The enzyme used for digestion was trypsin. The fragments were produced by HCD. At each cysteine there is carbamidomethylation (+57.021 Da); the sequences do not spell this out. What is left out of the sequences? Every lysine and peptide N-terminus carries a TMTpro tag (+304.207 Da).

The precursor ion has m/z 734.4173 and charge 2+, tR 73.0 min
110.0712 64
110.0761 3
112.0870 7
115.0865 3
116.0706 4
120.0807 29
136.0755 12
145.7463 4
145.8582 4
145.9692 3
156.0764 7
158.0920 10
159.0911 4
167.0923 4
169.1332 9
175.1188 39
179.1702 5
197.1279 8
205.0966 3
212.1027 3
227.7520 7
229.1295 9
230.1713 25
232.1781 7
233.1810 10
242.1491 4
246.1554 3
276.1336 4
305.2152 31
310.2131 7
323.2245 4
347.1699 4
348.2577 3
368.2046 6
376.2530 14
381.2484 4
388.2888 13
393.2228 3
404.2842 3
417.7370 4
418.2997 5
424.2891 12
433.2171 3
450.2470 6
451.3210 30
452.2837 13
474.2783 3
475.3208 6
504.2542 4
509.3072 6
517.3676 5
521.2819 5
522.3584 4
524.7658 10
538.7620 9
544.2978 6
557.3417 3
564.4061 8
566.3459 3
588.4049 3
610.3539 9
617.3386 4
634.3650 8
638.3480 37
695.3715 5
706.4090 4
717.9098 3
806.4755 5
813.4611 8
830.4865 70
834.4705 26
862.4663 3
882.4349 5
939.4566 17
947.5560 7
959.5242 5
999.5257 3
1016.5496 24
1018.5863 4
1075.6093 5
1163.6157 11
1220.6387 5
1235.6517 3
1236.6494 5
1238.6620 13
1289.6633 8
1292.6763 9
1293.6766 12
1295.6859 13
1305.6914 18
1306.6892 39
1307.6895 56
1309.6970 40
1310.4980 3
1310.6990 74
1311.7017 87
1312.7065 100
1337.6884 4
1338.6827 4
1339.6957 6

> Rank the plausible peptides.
{"FGEPVLAGFAR": 0.99}

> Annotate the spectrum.
112.0870 = imm. R-NH3, 120.0807 = imm. F, 158.0920 = y1-NH3, 175.1188 = y1, 229.1295 = y2-NH3, 242.1491 = int LAG, 246.1554 = y2, 276.1336 = int AGF, 305.2152 = intact tag, 310.2131 = int PVL, 347.1699 = int AGFA, 381.2484 = int PVLA, 393.2228 = y3, 424.2891 = a1, 433.2171 = y4-NH3, 450.2470 = y4, 452.2837 = b1, 504.2542 = y5-NH3, 509.3072 = b2, 521.2819 = y5, 610.3539 = a3, 617.3386 = y6-NH3, 634.3650 = y6, 638.3480 = b3, 806.4755 = a5, 813.4611 = y8-NH3, 830.4865 = y8, 834.4705 = b5, 947.5560 = b6, 959.5242 = y9, 999.5257 = y10-NH3, 1016.5496 = y10, 1018.5863 = b7, 1075.6093 = b8

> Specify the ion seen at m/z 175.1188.
For m/z 175.1188, the assignment is y1: the last residue (R), charge 1+.